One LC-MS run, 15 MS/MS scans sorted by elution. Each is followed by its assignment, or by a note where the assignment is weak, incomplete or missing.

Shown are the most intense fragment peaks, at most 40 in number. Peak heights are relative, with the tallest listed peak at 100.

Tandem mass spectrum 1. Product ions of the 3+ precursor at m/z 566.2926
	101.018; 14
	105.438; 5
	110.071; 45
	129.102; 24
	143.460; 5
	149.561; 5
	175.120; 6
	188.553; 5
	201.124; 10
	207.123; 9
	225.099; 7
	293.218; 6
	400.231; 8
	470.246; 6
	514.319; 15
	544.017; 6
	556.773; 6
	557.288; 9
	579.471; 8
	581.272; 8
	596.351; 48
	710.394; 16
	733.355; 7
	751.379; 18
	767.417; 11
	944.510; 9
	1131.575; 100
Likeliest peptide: HSQEVVAPHNPVPQR at M+2
Certainty: 90%
Other contenders: none
Monoisotopic mass: 1693.8649 Da; Share of listed intensity explained: 42%; Order not shown by the fragments: H1-S2, Q3-V5, V6-A7, P8-H9, P11-V12, P13-Q14
Peaks accounted for: 110.071 Imm-H; 175.120 y1; 225.099 b2; 400.231 y3; 581.272 b5; 596.351 y5; 710.394 y6; 733.355 b7-H2O; 751.379 b7; 944.510 y8

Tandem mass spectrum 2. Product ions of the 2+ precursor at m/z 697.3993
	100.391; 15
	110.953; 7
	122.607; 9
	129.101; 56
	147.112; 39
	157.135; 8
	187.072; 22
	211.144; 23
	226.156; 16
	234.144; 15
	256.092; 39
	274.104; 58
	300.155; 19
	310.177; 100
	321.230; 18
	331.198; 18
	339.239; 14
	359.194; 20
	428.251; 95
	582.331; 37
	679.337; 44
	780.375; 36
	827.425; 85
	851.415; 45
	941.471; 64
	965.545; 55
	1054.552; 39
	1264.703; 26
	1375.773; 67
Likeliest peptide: KPLLNPTSNPPSK at M+1
Certainty: 99%
Other contenders: none
Monoisotopic mass: 1391.7773 Da; Share of listed intensity explained: 52%; Protein: Ragulator complex protein LAMTOR1 (LAMTOR1, A0AAD8CGR5); Position in protein: 20-32; Order not shown by the fragments: P6-N9
Peaks accounted for: 129.101 y1-H2O; 147.112 y1; 211.144 PL internal; 226.156 b2; 234.144 y2; 321.230 b3-H2O; 331.198 y3; 339.239 b3; 428.251 y4; 827.425 y8; 941.471 y9; 965.545 b9; 1054.552 y10; 1264.703 y12

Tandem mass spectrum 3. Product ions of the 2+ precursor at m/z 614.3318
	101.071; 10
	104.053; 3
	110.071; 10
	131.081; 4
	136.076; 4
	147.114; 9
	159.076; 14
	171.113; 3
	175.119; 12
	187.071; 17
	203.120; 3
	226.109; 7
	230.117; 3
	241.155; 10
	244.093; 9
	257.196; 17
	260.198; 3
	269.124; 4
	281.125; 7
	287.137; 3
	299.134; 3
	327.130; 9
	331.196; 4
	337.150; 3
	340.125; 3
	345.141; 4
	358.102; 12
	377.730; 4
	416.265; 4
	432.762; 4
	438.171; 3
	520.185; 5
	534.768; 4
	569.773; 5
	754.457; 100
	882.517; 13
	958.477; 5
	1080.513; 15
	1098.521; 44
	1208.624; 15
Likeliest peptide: DAGTQPQLQIR at M+1
Certainty: 99%
Other contenders: none
Monoisotopic mass: 1225.6415 Da; Share of listed intensity explained: 50%; Order not shown by the fragments: D1-A2, P6-L8, Q9-I10
Peaks accounted for: 101.071 Imm-Q; 159.076 a2; 175.119 y1; 187.071 b2; 244.093 b3; 269.124 GTQ-H2O internal; 287.137 GTQ internal; 327.130 b4-H2O; 345.141 b4; 377.730 y6++; 416.265 y3; 754.457 y6; 882.517 y7

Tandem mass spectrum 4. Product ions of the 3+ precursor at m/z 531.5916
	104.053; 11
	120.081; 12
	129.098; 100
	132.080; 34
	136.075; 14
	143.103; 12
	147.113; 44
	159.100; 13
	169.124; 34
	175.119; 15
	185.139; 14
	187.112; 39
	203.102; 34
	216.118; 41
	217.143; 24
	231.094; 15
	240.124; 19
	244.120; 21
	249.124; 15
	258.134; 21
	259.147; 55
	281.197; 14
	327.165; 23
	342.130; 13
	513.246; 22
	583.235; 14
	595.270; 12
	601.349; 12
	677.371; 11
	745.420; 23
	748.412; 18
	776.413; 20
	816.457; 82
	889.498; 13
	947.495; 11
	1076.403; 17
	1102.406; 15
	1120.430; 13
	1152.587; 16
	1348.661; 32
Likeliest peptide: GWSDEQLKSDDLAK at M+1
Certainty: 70%
Other contenders: none
Peaks accounted for: 147.113 y1; 776.413 y7; 889.498 y8; 1348.661 y12

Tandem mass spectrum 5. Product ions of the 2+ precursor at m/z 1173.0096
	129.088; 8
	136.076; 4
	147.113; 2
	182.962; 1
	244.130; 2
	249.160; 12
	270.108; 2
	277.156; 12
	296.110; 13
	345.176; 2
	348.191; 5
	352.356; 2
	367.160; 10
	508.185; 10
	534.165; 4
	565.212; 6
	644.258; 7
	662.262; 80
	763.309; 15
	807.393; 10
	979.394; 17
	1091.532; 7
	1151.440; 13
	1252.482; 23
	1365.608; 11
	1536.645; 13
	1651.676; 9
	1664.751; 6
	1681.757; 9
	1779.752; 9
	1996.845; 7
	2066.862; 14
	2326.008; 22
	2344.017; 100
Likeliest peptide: YLATDKDGNITGDSETPGPDC(mmts)K at M+2
Certainty: 99%
Other contenders: none
Monoisotopic mass: 2342.0042 Da; Share of listed intensity explained: 67%; Order not shown by the fragments: Y1-L2, T4-D5, G8-I10, G12-D13, S14-E15, P19-D20
Peaks accounted for: 136.076 Imm-Y; 147.113 y1; 244.130 DK internal; 249.160 a2; 270.108 GPD internal; 277.156 b2; 296.110 y2; 345.176 TDK internal; 348.191 b3; 367.160 PGPD internal; 508.185 y4; 565.212 y5; 644.258 y6-H2O; 662.262 y6; 763.309 y7; 807.393 b7; 979.394 y9; 1091.532 b10; 1151.440 y11; 1252.482 y12; 1536.645 y15; 1651.676 y16; 1664.751 b16-NH3; 1681.757 b16; 1779.752 y17; 2066.862 y20

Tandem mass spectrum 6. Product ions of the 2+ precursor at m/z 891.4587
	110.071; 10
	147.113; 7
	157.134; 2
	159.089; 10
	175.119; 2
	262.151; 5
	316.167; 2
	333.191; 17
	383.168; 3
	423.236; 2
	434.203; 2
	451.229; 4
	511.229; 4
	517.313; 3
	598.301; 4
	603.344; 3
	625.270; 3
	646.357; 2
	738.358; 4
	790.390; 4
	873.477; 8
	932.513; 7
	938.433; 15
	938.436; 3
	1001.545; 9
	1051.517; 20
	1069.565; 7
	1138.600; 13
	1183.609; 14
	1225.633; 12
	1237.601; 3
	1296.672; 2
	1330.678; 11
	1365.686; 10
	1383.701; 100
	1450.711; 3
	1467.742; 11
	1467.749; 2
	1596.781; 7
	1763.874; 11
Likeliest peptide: AIEHFNHSLEVIESR at M+1
Certainty: 99%
Other contenders: none
Monoisotopic mass: 1779.8904 Da; Share of listed intensity explained: 26%; Protein: alcohol dehydrogenase (NADP(+)) (EOD39_5497, A0A444UDV0); Position in protein: 689-703; Order not shown by the fragments: A1-I2, L9-E10, V11-E13
Peaks accounted for: 110.071 Imm-H; 157.134 a2; 175.119 y1; 262.151 y2; 423.236 y7++; 451.229 b4; 598.301 b5; 603.344 y5; 790.390 y13-NH3++; 932.513 y8; 1069.565 y9; 1183.609 y10; 1330.678 y11; 1450.711 y12-NH3; 1467.742 y12; 1596.781 y13

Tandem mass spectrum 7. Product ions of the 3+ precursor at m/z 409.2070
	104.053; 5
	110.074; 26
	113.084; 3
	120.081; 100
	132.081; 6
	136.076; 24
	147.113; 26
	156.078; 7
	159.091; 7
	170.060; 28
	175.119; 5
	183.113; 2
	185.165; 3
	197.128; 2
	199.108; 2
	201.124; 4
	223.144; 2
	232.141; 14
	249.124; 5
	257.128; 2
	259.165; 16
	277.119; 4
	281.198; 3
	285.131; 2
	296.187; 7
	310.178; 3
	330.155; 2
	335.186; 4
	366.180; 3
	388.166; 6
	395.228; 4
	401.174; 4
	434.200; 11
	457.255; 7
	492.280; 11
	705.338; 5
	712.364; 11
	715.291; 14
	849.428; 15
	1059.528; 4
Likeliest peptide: FEVHGYPTFK at M+1
Certainty: 99%
Other contenders: none
Monoisotopic mass: 1223.5975 Da; Share of listed intensity explained: 58%; Protein: protein disulfide-isomerase (EOD39_13720, A0A444UHX2); Position in protein: 127-136; Order not shown by the fragments: F1-E2, G5-Y6, T8-F9
Peaks accounted for: 110.074 Imm-H; 120.081 Imm-F; 136.076 Imm-Y; 147.113 y1; 199.108 PT internal; 249.124 a2; 257.128 b4++; 277.119 b2; 366.180 EVH internal; 395.228 y3; 492.280 y4; 712.364 y6; 849.428 y7; 1059.528 y9-H2O

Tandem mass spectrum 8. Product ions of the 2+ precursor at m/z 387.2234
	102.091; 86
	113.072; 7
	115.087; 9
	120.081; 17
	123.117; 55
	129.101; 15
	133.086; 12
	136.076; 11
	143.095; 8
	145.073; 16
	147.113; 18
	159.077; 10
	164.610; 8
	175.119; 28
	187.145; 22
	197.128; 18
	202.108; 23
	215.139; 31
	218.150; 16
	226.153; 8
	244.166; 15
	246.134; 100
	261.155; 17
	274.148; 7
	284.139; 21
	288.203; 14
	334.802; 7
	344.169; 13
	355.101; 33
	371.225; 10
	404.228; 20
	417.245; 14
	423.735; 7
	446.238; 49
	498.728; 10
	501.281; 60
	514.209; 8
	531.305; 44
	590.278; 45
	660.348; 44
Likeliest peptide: GTLPWAK at M+1
Certainty: 85%
Other contenders: none
Monoisotopic mass: 771.4279 Da; Share of listed intensity explained: 16%; Protein: Pyruvate dehydrogenase E1 component subunit alpha (PDHA1, A0AAD8DF95); Position in protein: 388-394; Order not shown by the fragments: G1-T2
Peaks accounted for: 129.101 y1-H2O; 147.113 y1; 159.077 b2; 218.150 y2; 244.166 a3; 404.228 y3; 501.281 y4

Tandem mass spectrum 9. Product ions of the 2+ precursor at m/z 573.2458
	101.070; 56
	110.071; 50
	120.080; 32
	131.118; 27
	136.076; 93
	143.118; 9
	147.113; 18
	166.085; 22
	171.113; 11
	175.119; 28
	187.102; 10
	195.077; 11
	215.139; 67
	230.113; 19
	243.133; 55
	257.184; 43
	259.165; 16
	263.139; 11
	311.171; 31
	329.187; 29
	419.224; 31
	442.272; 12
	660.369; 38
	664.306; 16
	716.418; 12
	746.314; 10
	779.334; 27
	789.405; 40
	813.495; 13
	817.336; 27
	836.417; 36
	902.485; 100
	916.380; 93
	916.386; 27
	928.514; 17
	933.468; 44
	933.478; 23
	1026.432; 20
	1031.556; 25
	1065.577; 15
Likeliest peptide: TQHDEIAYF with a sodium ion in place of a proton (+21.982 Da); the site is not settled
Certainty: 90%
Other contenders: none
Protein: Cystatin-B (EOD39_17489, A0A444V3A7); Position in protein: 92-100
Peaks accounted for: 101.070 Imm-Q; 110.071 Imm-H; 120.080 Imm-F; 136.076 Imm-Y; 166.085 y1; 230.113 b2; 664.306 y5; 746.314 b6; 779.334 y6; 817.336 b7; 916.380 y7; 1026.432 y8-H2O

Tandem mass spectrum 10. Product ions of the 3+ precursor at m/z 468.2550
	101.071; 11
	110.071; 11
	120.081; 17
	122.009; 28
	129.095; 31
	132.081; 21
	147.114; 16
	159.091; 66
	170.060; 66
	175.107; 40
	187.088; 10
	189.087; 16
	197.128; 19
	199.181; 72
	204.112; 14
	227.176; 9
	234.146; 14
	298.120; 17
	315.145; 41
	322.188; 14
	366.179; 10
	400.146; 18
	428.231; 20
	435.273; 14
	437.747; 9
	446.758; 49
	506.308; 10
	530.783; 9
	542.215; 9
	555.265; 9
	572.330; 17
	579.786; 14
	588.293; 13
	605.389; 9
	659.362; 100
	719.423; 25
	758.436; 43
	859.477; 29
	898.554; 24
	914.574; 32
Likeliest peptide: LLDSNTVSHLFR at M+1
Certainty: 99%
Other contenders: none
Monoisotopic mass: 1400.7412 Da; Share of listed intensity explained: 36%; Order not shown by the fragments: S4-N5, F11-R12
Peaks accounted for: 110.071 Imm-H; 120.081 Imm-F; 199.181 a2; 227.176 b2; 322.188 y2; 435.273 y3; 530.783 y9++; 572.330 y4; 579.786 y10-NH3++; 588.293 y10++; 659.362 y5; 758.436 y6; 859.477 y7

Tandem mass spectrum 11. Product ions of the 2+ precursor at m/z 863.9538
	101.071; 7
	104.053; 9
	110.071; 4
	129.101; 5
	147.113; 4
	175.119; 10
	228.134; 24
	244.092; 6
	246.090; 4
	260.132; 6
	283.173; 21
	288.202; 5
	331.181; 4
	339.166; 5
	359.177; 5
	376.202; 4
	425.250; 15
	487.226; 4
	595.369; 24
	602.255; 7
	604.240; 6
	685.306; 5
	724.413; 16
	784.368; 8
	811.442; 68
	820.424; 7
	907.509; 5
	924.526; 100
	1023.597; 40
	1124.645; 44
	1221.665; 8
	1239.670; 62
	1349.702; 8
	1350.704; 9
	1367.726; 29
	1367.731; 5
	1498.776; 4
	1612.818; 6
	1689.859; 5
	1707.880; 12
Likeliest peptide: LGGMQDTVLSEGLHIR at M+1
Certainty: 65%
Other contenders: IGGMQDTVLSEGLHIR at M+1 [30%]
Leucine and isoleucine cannot be told apart here.
Peaks accounted for, taking the likeliest candidate: 101.071 Imm-Q; 104.053 Imm-M; 110.071 Imm-H; 175.119 y1; 228.134 b3; 244.092 QD internal; 246.090 GGM internal; 288.202 y2; 331.181 a4; 359.177 b4; 487.226 b5; 595.369 y5; 602.255 b6; 685.306 b7-H2O; 724.413 y6; 784.368 b8-H2O; 811.442 y7; 907.509 y8-NH3; 924.526 y8; 1023.597 y9; 1124.645 y10; 1221.665 y11-H2O; 1239.670 y11; 1349.702 y12-H2O; 1350.704 y12-NH3; 1367.726 y12; 1498.776 y13; 1612.818 y15

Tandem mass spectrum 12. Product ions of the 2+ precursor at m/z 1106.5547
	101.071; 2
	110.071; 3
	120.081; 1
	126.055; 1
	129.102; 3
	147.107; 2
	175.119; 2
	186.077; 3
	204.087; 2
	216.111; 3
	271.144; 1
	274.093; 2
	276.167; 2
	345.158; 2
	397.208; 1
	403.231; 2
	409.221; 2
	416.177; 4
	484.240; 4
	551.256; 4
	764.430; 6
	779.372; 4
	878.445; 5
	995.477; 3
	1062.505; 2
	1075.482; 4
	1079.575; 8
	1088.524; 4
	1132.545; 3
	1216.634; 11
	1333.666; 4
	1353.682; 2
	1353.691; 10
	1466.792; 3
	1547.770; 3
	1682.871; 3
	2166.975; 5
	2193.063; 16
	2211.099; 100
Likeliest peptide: SQEAISELHHTVDLIEYAR at M+1
Certainty: 99%
Other contenders: none
Monoisotopic mass: 2210.0968 Da; Share of listed intensity explained: 64%; Protein: Perilipin (EOD39_4928, A0A444UGI5); Position in protein: 247-265; Order not shown by the fragments: S1-A4, I5-E7, T11-D13, L14-E16, Y17-A18
Peaks accounted for: 101.071 Imm-Q; 110.071 Imm-H; 175.119 y1; 409.221 y3; 416.177 b4; 764.430 y6; 995.477 b9; 1079.575 y9; 1132.545 b10; 1216.634 y10; 1353.691 y11; 1466.792 y12; 2211.099 prec

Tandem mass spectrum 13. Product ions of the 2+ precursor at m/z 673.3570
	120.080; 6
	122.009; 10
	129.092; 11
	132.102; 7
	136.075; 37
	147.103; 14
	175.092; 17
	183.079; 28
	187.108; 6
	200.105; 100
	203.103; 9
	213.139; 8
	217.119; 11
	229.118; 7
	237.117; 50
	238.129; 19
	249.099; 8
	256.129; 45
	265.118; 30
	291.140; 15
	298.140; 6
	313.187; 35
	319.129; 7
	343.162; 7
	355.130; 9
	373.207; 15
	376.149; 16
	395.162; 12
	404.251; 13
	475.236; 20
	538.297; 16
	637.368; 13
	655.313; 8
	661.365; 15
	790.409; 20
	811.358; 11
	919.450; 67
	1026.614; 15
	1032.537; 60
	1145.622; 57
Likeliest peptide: AQLIEEWASAVK at M+1
Certainty: 90%
Other contenders: none
Monoisotopic mass: 1343.7085 Da; Share of listed intensity explained: 46%; Order not shown by the fragments: A1-Q2, W7-A8, S9-K12
Peaks accounted for: 183.079 b2-NH3; 200.105 b2; 313.187 b3; 404.251 y4; 661.365 y6; 790.409 y7; 919.450 y8; 1032.537 y9; 1145.622 y10

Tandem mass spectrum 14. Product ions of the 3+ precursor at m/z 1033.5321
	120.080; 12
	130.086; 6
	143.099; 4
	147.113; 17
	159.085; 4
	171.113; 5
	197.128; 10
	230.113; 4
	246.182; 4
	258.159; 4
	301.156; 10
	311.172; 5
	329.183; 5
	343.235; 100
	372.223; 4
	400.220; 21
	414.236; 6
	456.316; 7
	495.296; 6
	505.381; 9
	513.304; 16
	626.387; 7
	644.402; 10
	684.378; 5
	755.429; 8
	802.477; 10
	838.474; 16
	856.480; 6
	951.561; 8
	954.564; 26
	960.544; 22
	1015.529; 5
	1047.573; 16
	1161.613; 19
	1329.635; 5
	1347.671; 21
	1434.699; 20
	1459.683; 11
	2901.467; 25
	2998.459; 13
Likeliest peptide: VASAAILETLTGGSTSGFSGENSGTSASTIPVK at M+1
Certainty: 90%
Other contenders: none
Monoisotopic mass: 3096.5463 Da; Share of listed intensity explained: 78%; Protein: Histone-binding protein N1/N2-like isoform X3 (nasp.S, A0AAD8G5Z1); Position in protein: 454-486; Order not shown by the fragments: S3-A4, L10-F18, G20-E21, G24-T25, S26-A27, S28-T29
Peaks accounted for: 120.080 Imm-F; 130.086 y1-NH3; 147.113 y1; 171.113 b2; 197.128 PV internal; 230.113 ASA internal; 246.182 y2; 311.172 b4-H2O; 329.183 b4; 343.235 y3; 372.223 a5; 400.220 b5; 456.316 y4; 495.296 b6-H2O; 513.304 b6; 626.387 b7; 644.402 y6; 755.429 b8; 802.477 y8; 838.474 b9-H2O; 856.480 b9; 951.561 b10-H2O; 960.544 y10; 1047.573 y11; 1161.613 y12; 1347.671 y14; 1434.699 y15; 2998.459 y32

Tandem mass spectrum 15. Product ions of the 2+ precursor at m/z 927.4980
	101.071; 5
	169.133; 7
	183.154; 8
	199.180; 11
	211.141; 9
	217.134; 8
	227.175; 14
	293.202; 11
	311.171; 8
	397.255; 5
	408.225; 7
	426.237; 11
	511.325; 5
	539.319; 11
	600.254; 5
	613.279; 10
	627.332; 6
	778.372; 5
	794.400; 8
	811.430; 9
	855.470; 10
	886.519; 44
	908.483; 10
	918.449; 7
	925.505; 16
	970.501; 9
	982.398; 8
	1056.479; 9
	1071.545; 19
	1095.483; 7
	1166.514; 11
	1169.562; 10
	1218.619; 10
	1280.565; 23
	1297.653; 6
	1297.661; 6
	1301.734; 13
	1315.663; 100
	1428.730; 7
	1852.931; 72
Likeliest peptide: PLSQLPFTDSSGNIHIK
Certainty: 90%
Other contenders: none
Monoisotopic mass: 1852.9683 Da; Share of listed intensity explained: 38%; Order not shown by the fragments: P1-L2, S3-Q4, S10-I14, H15-K17
Peaks accounted for: 101.071 Imm-Q; 211.141 b2; 397.255 y3; 408.225 b4-H2O; 426.237 b4; 511.325 a5; 539.319 b5; 855.470 y8; 970.501 y9; 1071.545 y10; 1218.619 y11; 1297.653 y12-H2O; 1315.663 y12; 1428.730 y13

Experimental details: The sample is from Acipenser baerii. The digest was prepared with trypsin. MS used: Orbitrap Exploris 480.